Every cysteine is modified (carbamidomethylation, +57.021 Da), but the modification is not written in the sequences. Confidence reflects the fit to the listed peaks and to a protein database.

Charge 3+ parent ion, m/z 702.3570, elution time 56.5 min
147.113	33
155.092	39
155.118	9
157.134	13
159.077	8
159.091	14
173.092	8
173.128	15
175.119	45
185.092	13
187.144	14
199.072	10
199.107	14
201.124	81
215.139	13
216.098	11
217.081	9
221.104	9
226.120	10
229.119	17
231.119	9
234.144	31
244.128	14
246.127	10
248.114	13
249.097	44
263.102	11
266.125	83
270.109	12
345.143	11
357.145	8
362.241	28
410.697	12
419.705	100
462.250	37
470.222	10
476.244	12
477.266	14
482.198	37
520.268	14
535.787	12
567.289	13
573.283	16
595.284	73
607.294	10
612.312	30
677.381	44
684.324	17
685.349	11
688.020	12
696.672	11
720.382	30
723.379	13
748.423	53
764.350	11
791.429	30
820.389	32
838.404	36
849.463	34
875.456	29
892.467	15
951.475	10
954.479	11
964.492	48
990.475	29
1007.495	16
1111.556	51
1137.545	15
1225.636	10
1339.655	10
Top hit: HQSELKDIFDTASIDK[Carbamyl]SK
Match confidence: outside chance
Observed mass: 2104.049 Da
Peak annotations:
mz,ion
147.113,y(1)
159.077,int AS
173.092,int TA
173.128,int SI-CO
199.072,int SE-H2O
201.124,int SI
216.098,int QS
217.081,int SE
229.119,int DI
234.144,y(2)
244.128,int KD
248.114,b(2)-H2O
249.097,b(2)-NH3
263.102,int FD
266.125,b(2)
410.697,b(7)-H2O(2+)
419.705,b(7)(2+)
476.244,b(8)(2+)
482.198,b(4)
520.268,y(4)
567.289,a(5)
595.284,b(5)
607.294,b(10)(2+)
684.324,b(12)-H2O(2+)
696.672,parent-NH3(3+)
720.382,y(6)
723.379,b(6)
791.429,y(7)
820.389,b(7)-H2O
838.404,b(7)
875.456,y(8)-NH3
892.467,y(8)
951.475,b(8)
990.475,y(9)-NH3
1007.495,y(9)
1137.545,y(10)-NH3

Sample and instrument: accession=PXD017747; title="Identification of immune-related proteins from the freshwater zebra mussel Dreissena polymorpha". Sample organism: Dreissena polymorpha. Enzymatic digestion was performed using trypsin. Recorded on Q Exactive HF.